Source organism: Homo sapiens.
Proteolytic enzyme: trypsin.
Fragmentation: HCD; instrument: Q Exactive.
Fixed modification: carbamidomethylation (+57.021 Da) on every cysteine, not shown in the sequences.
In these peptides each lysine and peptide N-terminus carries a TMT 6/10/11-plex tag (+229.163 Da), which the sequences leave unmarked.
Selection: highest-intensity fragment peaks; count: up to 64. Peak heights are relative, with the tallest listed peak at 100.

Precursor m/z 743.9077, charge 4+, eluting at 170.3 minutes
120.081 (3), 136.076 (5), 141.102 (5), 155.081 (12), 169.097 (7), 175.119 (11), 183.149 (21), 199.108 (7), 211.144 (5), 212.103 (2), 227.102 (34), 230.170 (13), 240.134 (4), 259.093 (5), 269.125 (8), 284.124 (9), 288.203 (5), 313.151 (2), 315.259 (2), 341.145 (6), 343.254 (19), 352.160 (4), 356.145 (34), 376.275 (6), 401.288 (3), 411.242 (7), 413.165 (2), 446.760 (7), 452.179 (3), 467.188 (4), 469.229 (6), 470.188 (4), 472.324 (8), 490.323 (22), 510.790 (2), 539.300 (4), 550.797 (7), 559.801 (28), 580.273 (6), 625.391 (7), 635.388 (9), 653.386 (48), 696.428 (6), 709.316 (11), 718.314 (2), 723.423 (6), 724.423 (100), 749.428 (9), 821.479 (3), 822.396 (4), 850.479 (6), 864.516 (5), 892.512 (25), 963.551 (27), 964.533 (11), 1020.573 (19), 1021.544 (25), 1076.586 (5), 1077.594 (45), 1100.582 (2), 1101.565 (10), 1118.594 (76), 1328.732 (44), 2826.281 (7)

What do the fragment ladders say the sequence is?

Precursor at m/z 743.9077 and 4+, hence neutral mass 2971.602 Da.

y ladder, starting at 19.018 for water plus a proton, read from the C-terminus:
y1 175.119: +156.101 = R
y2 288.203: +113.084 = L/I
y3 401.288: +113.085 = L/I
y4 472.324: +71.036 = A
y5 635.388: +163.064 = Y
y6 749.428: +114.040 = N
y7 850.479: +101.051 = T
y9 1021.544: +171.065 = possibly G + N
y10 1118.594: +97.050 = P
y12 1328.732: +210.138 = possibly L/I + P
Subtract the last y ion from the whole peptide (MH+): 1643.88 = a gap, not read here

b ladder, starting at 1.007 for a proton, read from the N-terminus:
b1 343.254: +342.247 = L/I with the terminal +229.16
b2 490.323: +147.069 = F
b3 653.386: +163.063 = Y
b4 724.423: +71.037 = A
b5 821.479: +97.056 = P
b6 892.512: +71.033 = A
b7 963.551: +71.039 = A
b8 1020.573: +57.022 = G
b9 1077.594: +57.021 = G

Across the two ladders, b 1077.594 to the complement of y 1328.732: 567.29 = a gap, not read here

Combined: LFYAPAAGG<gap 567.29><gap 210.138>P<gap 171.065>TNYALLR. These steps give only the mass of each gap. Any L could be I.

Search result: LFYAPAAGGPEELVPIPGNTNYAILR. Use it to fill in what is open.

567.29 Da is PEELV, whose residues add up to 567.290.
210.138 Da is PI, whose residues add up to 210.137.
171.065 Da is GN, whose residues add up to 171.064.
Whole peptide: calculated 2971.601 Da, measured 2971.602.

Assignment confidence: almost certain, 99%
Ions assigned:
Imm-F: 120.081
Imm-Y: 136.076
AP-CO internal: 141.102
GP internal: 155.081
AP internal: 169.097
y1: 175.119
PI-CO internal: 183.149
PE-CO internal: 199.108
PI internal: 211.144
GGP internal: 212.103
PE internal: 227.102
whole tag: 230.170
APA internal: 240.134
EE internal: 259.093
PGN internal: 269.125
GPE internal: 284.124
y2: 288.203
a1: 315.259
GGPE internal: 341.145
b1: 343.254
PEE internal: 356.145
y3: 401.288
GPEE internal: 413.165
PEEL internal: 469.229
y4: 472.324
b2: 490.323
y10-H2O^2: 550.797
y10^2: 559.801
a3: 625.391
y5: 635.388
b3: 653.386
a4: 696.428
b4: 724.423
y6: 749.428
b5: 821.479
y7: 850.479
a6: 864.516
b6: 892.512
b7: 963.551
b8: 1020.573
y9: 1021.544
b9: 1077.594
y10-H2O: 1100.582
y10-NH3: 1101.565
y10: 1118.594
y12: 1328.732